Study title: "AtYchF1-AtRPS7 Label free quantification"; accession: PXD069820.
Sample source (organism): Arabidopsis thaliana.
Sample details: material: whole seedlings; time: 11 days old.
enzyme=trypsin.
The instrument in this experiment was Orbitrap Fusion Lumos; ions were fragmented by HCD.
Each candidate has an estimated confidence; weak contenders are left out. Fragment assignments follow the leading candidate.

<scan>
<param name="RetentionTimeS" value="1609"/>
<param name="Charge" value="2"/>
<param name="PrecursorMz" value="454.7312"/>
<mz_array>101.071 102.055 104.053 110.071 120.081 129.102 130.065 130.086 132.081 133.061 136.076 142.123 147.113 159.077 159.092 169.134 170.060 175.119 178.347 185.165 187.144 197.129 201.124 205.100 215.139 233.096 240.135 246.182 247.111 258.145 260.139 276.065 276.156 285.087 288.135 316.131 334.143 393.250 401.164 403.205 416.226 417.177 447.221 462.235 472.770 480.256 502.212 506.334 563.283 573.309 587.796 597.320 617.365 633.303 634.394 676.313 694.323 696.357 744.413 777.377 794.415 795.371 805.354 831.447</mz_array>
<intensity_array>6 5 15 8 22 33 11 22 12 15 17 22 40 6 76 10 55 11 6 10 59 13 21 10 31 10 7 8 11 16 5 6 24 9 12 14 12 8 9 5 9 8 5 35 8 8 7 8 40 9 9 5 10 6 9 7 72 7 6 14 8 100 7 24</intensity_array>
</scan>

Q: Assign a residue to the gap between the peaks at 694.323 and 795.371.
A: For a gap of 101.048, the match is threonine (T), with residue mass 101.048.

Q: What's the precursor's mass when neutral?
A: The expression (m/z − 1.00728) × 2 evaluates to 907.448 Da.

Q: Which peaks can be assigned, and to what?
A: 102.055 = immonium E, 104.053 = immonium M, 129.102 = y1-H2O+, 130.086 = y1-NH3+, 147.113 = y1+, 159.092 = immonium W, 187.144 = a2+, 197.129 = b2-H2O+, 205.100 = int. TM-CO, 215.139 = b2+, 233.096 = int. TM, 258.145 = y2-H2O+, 260.139 = int. TW-CO, 276.156 = y2+, 288.135 = int. TW, 316.131 = int. WE, 334.143 = int. TMT, 417.177 = int. TWE, 462.235 = y3+, 563.283 = y4+, 633.303 = b5+, 676.313 = y5-H2O+, 694.323 = y5+, 795.371 = y6+

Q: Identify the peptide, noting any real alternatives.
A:
- ITMTWEK [very high]

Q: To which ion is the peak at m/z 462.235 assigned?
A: At m/z 462.235: y3+, corresponding to the last 3 residues (WEK), charge 1+.

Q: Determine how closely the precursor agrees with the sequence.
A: Theoretical m/z = 454.7309, thus error = +0.6 ppm.

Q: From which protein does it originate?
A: AT4g14060/dl3070w (dl3070w, O23267), residues 116 to 122 (other genes whose proteins hold it: 3).